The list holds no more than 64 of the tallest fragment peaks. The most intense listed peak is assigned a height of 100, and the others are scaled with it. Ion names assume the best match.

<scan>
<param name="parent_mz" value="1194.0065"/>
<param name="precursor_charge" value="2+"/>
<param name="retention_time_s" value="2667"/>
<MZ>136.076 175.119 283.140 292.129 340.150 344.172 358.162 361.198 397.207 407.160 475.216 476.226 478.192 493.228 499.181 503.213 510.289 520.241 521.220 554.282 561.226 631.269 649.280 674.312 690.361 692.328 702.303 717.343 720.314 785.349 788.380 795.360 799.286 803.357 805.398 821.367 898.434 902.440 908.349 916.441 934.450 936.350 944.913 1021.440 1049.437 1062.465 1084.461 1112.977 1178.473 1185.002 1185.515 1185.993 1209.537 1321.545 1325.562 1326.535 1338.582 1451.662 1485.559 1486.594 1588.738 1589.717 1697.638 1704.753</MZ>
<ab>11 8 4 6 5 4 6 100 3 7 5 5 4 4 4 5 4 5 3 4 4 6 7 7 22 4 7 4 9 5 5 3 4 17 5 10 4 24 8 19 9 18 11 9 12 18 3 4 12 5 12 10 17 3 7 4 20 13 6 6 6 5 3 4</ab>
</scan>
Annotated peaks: 175.119 y1; 361.198 y2; 476.226 y3; 690.361 y5; 805.398 y6; 902.440 y7; 1062.465 y8; 1209.537 y9; 1338.582 y10; 1451.662 y11; 1588.738 y12; 944.913 y15^2; 499.181 b4; 799.286 b7; 936.350 b8; 1049.437 b9; 1178.473 b10; 1325.562 b11; 1485.559 b12; 1697.638 b14; 344.172 y2-NH3; 1321.545 y10-NH3; 717.343 y11-H2O^2; 908.349 a8; 1021.440 a9; 1185.002 prec-H2O^2; 1185.515 prec-NH3^2; 136.076 immonium Y
Candidate: YGYDGQDHLEFC(+57.02)PDTLDWR [very strong, 99%]
Chemical formula: C106H143N27O35S | Error: +1.0 ppm | Precursor neutral mass: 2385.998 Da | Order taken from the database: Y1-D4, G5-D7, T15-L16

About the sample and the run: Fragmentation technique: HCD. Origin: chemical peptide synthesis.